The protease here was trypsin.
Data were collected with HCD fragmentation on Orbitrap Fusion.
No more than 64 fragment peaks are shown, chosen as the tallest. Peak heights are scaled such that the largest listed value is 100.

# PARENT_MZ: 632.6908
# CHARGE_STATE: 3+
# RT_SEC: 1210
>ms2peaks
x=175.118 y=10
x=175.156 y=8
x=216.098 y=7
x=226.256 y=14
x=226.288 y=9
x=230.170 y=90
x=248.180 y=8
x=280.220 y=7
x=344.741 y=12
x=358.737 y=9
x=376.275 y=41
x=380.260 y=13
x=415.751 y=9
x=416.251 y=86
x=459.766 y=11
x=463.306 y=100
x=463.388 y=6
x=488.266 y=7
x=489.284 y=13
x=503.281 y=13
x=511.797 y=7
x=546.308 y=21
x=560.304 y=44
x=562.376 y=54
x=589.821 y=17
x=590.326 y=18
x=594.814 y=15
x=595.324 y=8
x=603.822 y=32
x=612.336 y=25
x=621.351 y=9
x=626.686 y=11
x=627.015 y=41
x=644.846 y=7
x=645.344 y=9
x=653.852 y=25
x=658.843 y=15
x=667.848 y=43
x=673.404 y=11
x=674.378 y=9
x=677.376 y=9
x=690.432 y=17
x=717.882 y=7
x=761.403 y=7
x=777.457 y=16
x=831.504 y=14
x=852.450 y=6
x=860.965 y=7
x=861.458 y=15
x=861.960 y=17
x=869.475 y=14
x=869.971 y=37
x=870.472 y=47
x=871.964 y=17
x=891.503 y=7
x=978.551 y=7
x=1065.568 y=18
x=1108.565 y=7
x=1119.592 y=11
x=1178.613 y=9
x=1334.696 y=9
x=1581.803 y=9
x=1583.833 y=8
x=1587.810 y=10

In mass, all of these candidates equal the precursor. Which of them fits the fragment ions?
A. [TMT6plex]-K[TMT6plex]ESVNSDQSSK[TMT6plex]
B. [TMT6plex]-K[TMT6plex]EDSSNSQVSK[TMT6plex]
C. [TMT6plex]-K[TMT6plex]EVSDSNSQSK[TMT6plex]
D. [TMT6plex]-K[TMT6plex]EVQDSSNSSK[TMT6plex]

B, which is [TMT6plex]-K[TMT6plex]EDSSNSQVSK[TMT6plex]. For the b and y ions, the match counts are 3 for A, 18 for B, 3 for C and 3 for D.

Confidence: very strong
Annotated peaks:
ion	m/z
y1	376.275
y2	463.306
y3	562.376
y4	690.432
y5	777.457
y6	891.503
y7	978.551
y8	1065.568
b2++	358.737
b3	831.504
b3++	416.251
b4++	459.766
b5++	503.281
b6	1119.592
b6++	560.304
b7++	603.822
b8	1334.696
b8++	667.848
y4-NH3	673.404
b7-H2O++	594.814
b8-H2O++	658.843
p-H2O+++	626.686
p-NH3+++	627.015
SQ internal	216.098
tag ion	230.170